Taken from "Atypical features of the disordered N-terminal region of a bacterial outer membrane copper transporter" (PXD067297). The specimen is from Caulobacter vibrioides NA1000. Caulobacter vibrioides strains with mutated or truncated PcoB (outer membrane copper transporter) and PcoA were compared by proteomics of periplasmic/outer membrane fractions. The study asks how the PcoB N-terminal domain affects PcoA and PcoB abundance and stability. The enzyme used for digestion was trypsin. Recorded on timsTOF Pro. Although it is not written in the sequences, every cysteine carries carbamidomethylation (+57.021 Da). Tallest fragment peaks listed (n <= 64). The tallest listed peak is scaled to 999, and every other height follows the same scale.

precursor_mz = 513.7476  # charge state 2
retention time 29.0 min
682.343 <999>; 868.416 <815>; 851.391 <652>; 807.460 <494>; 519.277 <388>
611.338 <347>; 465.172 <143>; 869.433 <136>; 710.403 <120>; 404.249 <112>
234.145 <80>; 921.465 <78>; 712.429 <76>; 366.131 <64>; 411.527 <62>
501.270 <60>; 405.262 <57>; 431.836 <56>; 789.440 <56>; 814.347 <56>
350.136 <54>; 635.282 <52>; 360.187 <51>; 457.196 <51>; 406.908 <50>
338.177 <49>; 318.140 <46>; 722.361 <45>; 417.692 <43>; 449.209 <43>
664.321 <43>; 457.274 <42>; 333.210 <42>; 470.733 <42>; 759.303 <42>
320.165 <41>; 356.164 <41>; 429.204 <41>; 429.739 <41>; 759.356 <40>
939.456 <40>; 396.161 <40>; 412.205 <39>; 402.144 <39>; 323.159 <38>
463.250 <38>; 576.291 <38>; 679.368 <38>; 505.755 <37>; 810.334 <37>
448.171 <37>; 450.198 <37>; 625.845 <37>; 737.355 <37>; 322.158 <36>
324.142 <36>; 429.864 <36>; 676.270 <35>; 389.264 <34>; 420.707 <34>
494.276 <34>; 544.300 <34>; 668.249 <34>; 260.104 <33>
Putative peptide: SAWYDAVSK
Match probability: 99%
Mods: none; Mass error: -1.1 ppm; Matched intensity: 49%; Bonds covered: 7 of 8; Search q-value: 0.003; Protein: Glutathione S-transferase (CCNA_00146, A0A0H3C3W1); Protein positions: 177-185; Peptide ends: one end was not made by the enzyme
Annotated peaks:
682.343 <999> = y6; 868.416 <815> = y7; 851.391 <652> = y7-NH3; 807.460 <494> = ?; 519.277 <388> = y5
611.338 <347> = ?; 465.172 <143> = ?; 869.433 <136> = ?; 710.403 <120> = ?; 404.249 <112> = y4
234.145 <80> = y2; 921.465 <78> = ?; 712.429 <76> = ?; 366.131 <64> = ?; 411.527 <62> = ?
501.270 <60> = y5-H2O; 405.262 <57> = ?; 431.836 <56> = ?; 789.440 <56> = ?; 814.347 <56> = ?
350.136 <54> = int. YDA; 635.282 <52> = ?; 360.187 <51> = ?; 457.196 <51> = ?; 406.908 <50> = ?
338.177 <49> = ?; 318.140 <46> = ?; 722.361 <45> = ?; 417.692 <43> = ?; 449.209 <43> = ?
664.321 <43> = ?; 457.274 <42> = ?; 333.210 <42> = y3; 470.733 <42> = ?; 759.303 <42> = ?
320.165 <41> = ?; 356.164 <41> = ?; 429.204 <41> = ?; 429.739 <41> = ?; 759.356 <40> = ?
939.456 <40> = y8; 396.161 <40> = ?; 412.205 <39> = ?; 402.144 <39> = ?; 323.159 <38> = ?
463.250 <38> = ?; 576.291 <38> = ?; 679.368 <38> = ?; 505.755 <37> = ?; 810.334 <37> = ?
448.171 <37> = ?; 450.198 <37> = ?; 625.845 <37> = ?; 737.355 <37> = ?; 322.158 <36> = ?
324.142 <36> = ?; 429.864 <36> = ?; 676.270 <35> = b6-H2O; 389.264 <34> = ?; 420.707 <34> = ?
494.276 <34> = ?; 544.300 <34> = ?; 668.249 <34> = ?; 260.104 <33> = ?